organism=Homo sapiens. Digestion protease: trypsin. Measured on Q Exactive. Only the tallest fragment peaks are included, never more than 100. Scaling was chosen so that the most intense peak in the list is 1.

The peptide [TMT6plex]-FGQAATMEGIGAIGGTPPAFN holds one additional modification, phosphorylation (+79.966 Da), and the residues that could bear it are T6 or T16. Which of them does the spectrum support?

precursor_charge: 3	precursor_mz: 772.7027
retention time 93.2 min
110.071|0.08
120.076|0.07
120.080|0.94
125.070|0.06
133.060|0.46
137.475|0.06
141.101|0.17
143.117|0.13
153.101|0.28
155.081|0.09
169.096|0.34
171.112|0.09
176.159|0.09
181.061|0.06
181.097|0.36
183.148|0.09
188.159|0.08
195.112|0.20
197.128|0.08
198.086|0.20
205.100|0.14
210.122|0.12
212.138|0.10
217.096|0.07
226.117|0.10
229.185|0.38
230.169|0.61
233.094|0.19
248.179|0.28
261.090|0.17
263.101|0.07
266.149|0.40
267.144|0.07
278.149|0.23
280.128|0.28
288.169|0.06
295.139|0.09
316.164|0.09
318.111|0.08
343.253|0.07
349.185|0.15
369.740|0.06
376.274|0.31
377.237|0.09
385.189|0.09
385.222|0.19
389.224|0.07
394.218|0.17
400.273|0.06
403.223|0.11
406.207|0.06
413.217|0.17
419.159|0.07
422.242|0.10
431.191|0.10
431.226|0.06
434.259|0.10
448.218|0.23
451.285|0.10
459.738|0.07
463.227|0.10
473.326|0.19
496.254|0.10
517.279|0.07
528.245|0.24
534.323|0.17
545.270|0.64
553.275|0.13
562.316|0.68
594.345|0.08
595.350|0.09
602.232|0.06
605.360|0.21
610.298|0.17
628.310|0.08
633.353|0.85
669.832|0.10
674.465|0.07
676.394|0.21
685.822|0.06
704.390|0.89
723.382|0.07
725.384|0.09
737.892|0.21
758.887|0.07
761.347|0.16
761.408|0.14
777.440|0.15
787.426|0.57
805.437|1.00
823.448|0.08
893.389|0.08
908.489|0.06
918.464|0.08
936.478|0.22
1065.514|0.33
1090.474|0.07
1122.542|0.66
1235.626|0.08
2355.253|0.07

The modification sits at T16, so the peptide is [TMT6plex]-FGQAATMEGIGAIGGT[Phospho]PPAFN. Ion(s) b6 at 805.437, b8 at 1065.514 and b9 at 1122.542: match for T16, no match for T6.

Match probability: 99%
Annotation: b6 at 805.437, immonium F at 120.080, b5 at 704.390, b4 at 633.353, b3 at 562.316, b9 at 1122.542, y5 at 545.270, tag ion at 230.169, b6-H2O at 787.426, y1 at 133.060, internal PPA at 266.149, internal PA at 169.096, b8 at 1065.514, y2 at 280.128, y5-NH3 at 528.245, y4 at 448.218, b7 at 936.478, a4 at 605.360, a5 at 676.394, internal PP at 195.112, internal TM at 233.094, internal PPAF at 413.217, internal ME at 261.090, internal PA-CO at 141.101, a3 at 534.323, a6 at 777.440, internal TM-CO at 205.100, internal GI-CO at 143.117, y4-NH3 at 431.191, b2 at 434.259, b1 at 377.237, internal GI at 171.112, internal PAF at 316.164, b7-H2O at 918.464, internal MEG at 318.111, y6-H3PO4 at 628.310, b10 at 1235.626, y2-NH3 at 263.101, internal TMEG at 419.159, a7 at 908.489